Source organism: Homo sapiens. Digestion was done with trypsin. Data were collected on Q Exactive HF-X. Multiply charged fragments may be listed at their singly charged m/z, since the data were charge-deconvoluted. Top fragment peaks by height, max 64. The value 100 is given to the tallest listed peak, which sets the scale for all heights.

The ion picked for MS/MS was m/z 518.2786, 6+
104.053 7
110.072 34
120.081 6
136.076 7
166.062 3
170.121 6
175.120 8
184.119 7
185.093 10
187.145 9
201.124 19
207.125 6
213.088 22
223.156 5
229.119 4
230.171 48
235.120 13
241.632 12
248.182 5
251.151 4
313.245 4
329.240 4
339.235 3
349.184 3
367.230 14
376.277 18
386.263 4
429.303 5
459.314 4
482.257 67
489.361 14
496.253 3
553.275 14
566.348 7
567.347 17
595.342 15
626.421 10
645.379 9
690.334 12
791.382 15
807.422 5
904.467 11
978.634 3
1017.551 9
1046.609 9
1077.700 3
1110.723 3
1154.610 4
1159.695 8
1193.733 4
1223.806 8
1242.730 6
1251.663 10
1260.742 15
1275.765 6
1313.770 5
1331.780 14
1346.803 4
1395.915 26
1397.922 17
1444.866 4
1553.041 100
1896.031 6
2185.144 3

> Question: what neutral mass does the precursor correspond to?
Result 3103.628 Da; calc: (m/z − 1.00728) × 6.

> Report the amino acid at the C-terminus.
R = arginine.

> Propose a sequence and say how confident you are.
(+229.16)-HDIPDLGTMSEAK(+229.16)PHLITHGFSSR - secure

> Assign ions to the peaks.
175.120 → y1
349.184 → y3
496.253 → y4
553.275 → y5
690.334 → y6
791.382 → y7
904.467 → y8
1017.551 → y9
1154.610 → y10
1251.663 → y11
1896.031 → y15
2185.144 → y18
367.230 → b1
184.119 → b1^2
482.257 → b2
241.632 → b2^2
595.342 → b3
807.422 → b5
339.235 → a1
567.347 → a3
645.379 → int(SEAK(+229.16))
104.053 → immonium M
110.072 → immonium H
120.081 → immonium F
230.171 → tag ion

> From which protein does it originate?
U3 small nucleolar ribonucleoprotein protein IMP4 (IMP4, Q96G21), residues 171 to 194.

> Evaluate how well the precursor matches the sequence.
The deviation from the calculated m/z of 518.2786 is 0.0 ppm.

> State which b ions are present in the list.
b1, b2, b3 and b5.